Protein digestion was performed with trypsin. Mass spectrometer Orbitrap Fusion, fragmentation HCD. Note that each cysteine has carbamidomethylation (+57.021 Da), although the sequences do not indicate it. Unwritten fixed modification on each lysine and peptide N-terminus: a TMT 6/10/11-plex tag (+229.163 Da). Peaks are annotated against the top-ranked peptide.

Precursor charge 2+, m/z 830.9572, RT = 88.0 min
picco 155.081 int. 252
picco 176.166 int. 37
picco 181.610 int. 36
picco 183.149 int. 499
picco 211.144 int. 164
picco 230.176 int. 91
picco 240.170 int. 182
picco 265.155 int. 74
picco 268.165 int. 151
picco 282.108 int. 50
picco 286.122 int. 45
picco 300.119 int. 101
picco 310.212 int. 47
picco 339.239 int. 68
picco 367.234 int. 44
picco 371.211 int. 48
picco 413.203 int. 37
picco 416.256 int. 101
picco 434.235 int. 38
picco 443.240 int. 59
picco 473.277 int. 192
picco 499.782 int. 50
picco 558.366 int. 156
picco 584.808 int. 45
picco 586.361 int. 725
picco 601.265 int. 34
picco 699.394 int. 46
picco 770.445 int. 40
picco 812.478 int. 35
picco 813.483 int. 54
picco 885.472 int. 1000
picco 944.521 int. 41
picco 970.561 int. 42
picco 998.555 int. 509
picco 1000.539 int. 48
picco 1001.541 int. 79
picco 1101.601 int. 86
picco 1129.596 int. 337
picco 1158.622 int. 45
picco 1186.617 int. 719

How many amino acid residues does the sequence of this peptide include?
Residues: 13.

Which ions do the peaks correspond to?
265.155,y2 +VF
416.256,b1 +W
473.277,b2 +G
586.361,b3 +L
770.445,b5 +PS
885.472,b6 +D
998.555,b7 +L
1129.596,b8 +M
1186.617,b9 +G
558.366,a3
970.561,a7
1101.601,a8
1158.622,a9
155.081,internal GP
183.149,internal LP-CO
211.144,internal LP
268.165,internal GLP
282.108,internal PSD-H2O
286.122,internal MGP
300.119,internal PSD
310.212,internal PIV
367.234,internal GPIV
413.203,internal LPSD
601.265,internal PSDLMG

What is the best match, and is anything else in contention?
WGLPSDLMGPIVF
Confidence: confident, 99%

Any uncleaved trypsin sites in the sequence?
Missed cleavages: none.

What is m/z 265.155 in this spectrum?
mz=265.155; ion=y2; description=the last 2 residues (VF), charge 1+

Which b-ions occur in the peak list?
b1, b2, b3, b5, b6, b7, b8 and b9.